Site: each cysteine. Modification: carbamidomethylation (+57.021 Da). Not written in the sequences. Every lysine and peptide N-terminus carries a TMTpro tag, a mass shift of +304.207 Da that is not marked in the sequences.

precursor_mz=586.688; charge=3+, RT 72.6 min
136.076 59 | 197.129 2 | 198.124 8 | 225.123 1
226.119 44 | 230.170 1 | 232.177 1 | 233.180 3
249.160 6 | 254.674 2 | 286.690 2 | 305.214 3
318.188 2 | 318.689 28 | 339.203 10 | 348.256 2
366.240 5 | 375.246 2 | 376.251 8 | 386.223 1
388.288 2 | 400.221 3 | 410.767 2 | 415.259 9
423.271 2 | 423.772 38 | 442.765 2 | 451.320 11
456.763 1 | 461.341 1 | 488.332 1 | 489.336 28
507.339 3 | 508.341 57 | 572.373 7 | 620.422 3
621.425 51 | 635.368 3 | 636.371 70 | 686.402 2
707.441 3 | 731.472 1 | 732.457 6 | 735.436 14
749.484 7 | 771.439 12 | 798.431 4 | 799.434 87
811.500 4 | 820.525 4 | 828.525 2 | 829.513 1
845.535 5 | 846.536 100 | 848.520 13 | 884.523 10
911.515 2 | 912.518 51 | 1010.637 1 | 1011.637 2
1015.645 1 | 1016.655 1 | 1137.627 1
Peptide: ALM[+15.9949]YIPQLGK, 0.99
Formula: C69[13C]14H138N14[15N]4O20S
Calculated monoisotopic mass: 1757.0407 Da
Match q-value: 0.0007
Observed mass: 1757.042 Da
Ion assignments:
136.076 59 = immonium Y | 197.129 2 = unknown | 198.124 8 = internal PQ-CO | 225.123 1 = unknown
226.119 44 = internal PQ | 230.170 1 = unknown | 232.177 1 = unknown | 233.180 3 = unknown
249.160 6 = unknown | 254.674 2 = y2(2+) | 286.690 2 = unknown | 305.214 3 = whole tag
318.188 2 = unknown | 318.689 28 = unknown | 339.203 10 = internal IPQ | 348.256 2 = a1
366.240 5 = unknown | 375.246 2 = y4(2+) | 376.251 8 = b1 | 386.223 1 = unknown
388.288 2 = unknown | 400.221 3 = unknown | 410.767 2 = unknown | 415.259 9 = y5-NH3(2+)
423.271 2 = unknown | 423.772 38 = y5(2+) | 442.765 2 = unknown | 451.320 11 = y1
456.763 1 = unknown | 461.341 1 = a2 | 488.332 1 = unknown | 489.336 28 = b2
507.339 3 = unknown | 508.341 57 = y2 | 572.373 7 = b3-CH4SO | 620.422 3 = unknown
621.425 51 = y3 | 635.368 3 = y8(2+) | 636.371 70 = b3 | 686.402 2 = unknown
707.441 3 = unknown | 731.472 1 = y4-H2O | 732.457 6 = y4-NH3 | 735.436 14 = b4-CH4SO
749.484 7 = y4 | 771.439 12 = a4 | 798.431 4 = unknown | 799.434 87 = b4
811.500 4 = unknown | 820.525 4 = unknown | 828.525 2 = unknown | 829.513 1 = y5-NH3
845.535 5 = unknown | 846.536 100 = y5 | 848.520 13 = b5-CH4SO | 884.523 10 = a5
911.515 2 = unknown | 912.518 51 = b5 | 1010.637 1 = unknown | 1011.637 2 = unknown
1015.645 1 = unknown | 1016.655 1 = unknown | 1137.627 1 = b7

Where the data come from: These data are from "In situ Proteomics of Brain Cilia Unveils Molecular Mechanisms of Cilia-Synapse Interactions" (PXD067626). Derived from Mus musculus. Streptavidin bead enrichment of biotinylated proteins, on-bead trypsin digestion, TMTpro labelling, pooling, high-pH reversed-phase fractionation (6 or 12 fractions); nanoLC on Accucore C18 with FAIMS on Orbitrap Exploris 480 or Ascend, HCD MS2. The sample: extract: streptavidin-enriched biotinylated proteins; fraction: fraction 11. The proteins were cleaved with trypsin. Fragmentation by HCD.